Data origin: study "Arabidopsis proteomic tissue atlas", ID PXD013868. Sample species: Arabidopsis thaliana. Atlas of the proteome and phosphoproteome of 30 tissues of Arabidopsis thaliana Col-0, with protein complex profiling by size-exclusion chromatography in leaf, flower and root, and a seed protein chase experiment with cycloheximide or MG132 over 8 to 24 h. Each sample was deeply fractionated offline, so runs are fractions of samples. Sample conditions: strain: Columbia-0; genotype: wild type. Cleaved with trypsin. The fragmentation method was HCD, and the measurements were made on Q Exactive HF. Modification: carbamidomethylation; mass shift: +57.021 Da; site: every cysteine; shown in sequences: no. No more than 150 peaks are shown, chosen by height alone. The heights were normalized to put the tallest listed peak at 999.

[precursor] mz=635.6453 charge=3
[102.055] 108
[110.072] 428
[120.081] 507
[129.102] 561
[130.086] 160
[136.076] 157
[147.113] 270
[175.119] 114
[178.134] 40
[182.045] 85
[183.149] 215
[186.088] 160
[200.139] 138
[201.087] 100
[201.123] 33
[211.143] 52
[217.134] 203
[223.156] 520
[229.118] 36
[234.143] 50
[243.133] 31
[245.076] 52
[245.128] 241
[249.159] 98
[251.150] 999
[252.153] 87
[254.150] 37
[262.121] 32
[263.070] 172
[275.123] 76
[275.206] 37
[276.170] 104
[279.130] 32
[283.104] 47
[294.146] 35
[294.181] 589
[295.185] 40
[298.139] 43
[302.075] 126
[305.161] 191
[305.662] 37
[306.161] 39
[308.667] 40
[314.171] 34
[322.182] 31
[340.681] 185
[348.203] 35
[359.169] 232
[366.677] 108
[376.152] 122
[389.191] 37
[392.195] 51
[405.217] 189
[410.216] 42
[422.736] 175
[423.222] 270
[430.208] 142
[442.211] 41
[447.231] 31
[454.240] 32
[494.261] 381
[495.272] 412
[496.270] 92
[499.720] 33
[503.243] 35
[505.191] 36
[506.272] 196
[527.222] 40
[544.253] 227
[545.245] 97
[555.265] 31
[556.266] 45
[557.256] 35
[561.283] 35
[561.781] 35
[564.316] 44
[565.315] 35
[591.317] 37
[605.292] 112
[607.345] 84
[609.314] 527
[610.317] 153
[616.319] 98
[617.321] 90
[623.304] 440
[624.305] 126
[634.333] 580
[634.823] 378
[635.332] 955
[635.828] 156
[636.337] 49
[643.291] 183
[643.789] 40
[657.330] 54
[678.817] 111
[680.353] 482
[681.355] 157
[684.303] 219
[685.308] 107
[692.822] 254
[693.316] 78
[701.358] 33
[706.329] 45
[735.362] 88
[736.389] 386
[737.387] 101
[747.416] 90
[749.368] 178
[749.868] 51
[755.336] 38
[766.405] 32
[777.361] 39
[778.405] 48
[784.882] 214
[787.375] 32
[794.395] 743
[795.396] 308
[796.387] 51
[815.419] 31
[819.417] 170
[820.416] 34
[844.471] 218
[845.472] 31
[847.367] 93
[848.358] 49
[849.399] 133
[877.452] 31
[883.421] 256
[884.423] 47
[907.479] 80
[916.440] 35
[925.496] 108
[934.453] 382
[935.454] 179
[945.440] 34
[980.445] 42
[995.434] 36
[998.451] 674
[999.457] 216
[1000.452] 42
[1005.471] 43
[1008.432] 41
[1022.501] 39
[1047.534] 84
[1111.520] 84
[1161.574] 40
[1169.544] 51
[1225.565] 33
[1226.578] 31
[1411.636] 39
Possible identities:
- HLPFNANIDM[Oxidation]LEAEFK - 99%
Modifications: oxidation on M10
Chemical formula: C86H129N21O26S
Calculated mass: 1903.9138 Da
Precursor mass error: +0.1 ppm
Explained intensity: 64%
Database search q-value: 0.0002
Precursor neutral mass: 1903.914 Da
Order taken from the database: H1-L2
Ions assigned: 251.150 is b2, 794.395 is b7, 998.451 is y8, 294.181 is y2, 129.102 is y1-H2O, 609.314 is b5, 223.156 is a2, 120.081 is immonium F, 680.353 is b6, 623.304 is y5, 110.072 is immonium H, 495.272 is b4, 736.389 is y6, 934.453 is y8-CH4SO, 494.261 is y4, 795.396 is b7+i, 147.113 is y1, 423.222 is y3, 883.421 is y7, 245.128 is PF internal, 359.169 is PFN internal, 544.253 is PFNAN internal, 999.457 is y8+i, 183.149 is LP-CO internal, 217.134 is PF-CO internal, 305.161 is b5(2+), 405.217 is y3-H2O, 340.681 is b6(2+), 935.454 is y8-CH4SO+i, 263.070 is DM[Oxidation] internal, 186.088 is NA internal, 130.086 is y1-NH3, 681.355 is b6+i, 610.317 is b5+i, 430.208 is PFNA internal, 624.305 is y5+i, 376.152 is IDM[Oxidation] internal, 605.292 is y5-H2O, 102.055 is immonium E, 276.170 is y2-H2O, 737.387 is y6+i, 201.087 is EA internal, 252.153 is b2+i, 1047.534 is y9-CH4SO, 907.479 is b8, 211.143 is LP internal, 1169.544 is b10, 884.423 is y7+i, 556.266 is y9(2+), 706.329 is b12(2+), 1005.471 is b9-NH3, 410.216 is y7-CH4SO(2+), 1000.452 is y8+2i, 980.445 is y8-H2O, 442.211 is y7(2+), 1161.574 is y10-CH4SO, 295.185 is y2+i, 777.361 is b7-NH3, 1022.501 is b9, 389.191 is b7-NH3(2+), 305.662 is b5(2+)+i, 229.118 is ID internal, 348.203 is b3, 503.243 is b9-NH3(2+), 314.171 is LEA internal, 201.123 is ID-CO internal, 1225.565 is y10, 454.240 is b8(2+), 262.121 is FN internal, 1226.578 is y10+i, 243.133 is LE internal